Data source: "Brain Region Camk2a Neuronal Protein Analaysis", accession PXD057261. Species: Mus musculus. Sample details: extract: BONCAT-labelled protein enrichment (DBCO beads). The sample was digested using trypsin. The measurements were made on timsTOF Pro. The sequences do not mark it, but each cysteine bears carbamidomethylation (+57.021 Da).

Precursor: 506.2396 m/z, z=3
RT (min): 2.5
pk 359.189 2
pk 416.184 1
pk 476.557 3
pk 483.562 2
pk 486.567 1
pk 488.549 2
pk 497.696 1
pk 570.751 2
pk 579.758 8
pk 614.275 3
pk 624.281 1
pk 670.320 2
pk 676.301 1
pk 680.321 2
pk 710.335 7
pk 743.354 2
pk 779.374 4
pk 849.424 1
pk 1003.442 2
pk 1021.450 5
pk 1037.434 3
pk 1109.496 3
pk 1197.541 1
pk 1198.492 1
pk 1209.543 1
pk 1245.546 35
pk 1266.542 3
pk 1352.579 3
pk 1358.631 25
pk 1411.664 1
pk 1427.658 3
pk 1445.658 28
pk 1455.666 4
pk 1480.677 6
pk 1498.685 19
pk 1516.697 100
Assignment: ASLSHSSHSSQSSSK
How sure: 99%
Mods: none
Chemical formula: C59H97N21O26
Precursor error: +3.7 ppm
Backbone bonds with an ion: 8 of 14
From protein: Calcium-activated potassium channel subunit alpha-1 (Kcnma1, Q08460)
Species: Mus musculus
Neutral mass: 1515.697 Da
Order not fixed by the main ion series: S9-Q11, S12-K15
Peaks accounted for:
| m/z | ion |
|---|---|
| 359.189 | b4 |
| 570.751 | y11-H2O++ |
| 579.758 | y11++ |
| 614.275 | y12-H2O++ |
| 670.320 | b7 |
| 710.335 | y7 |
| 1003.442 | y10-H2O |
| 1021.450 | y10 |
| 1109.496 | b11 |
| 1245.546 | y12 |
| 1266.542 | b13-NH3 |
| 1352.579 | b14-H2O |
| 1358.631 | y13 |
| 1427.658 | y14-H2O |
| 1445.658 | y14 |
| 1516.697 | parent |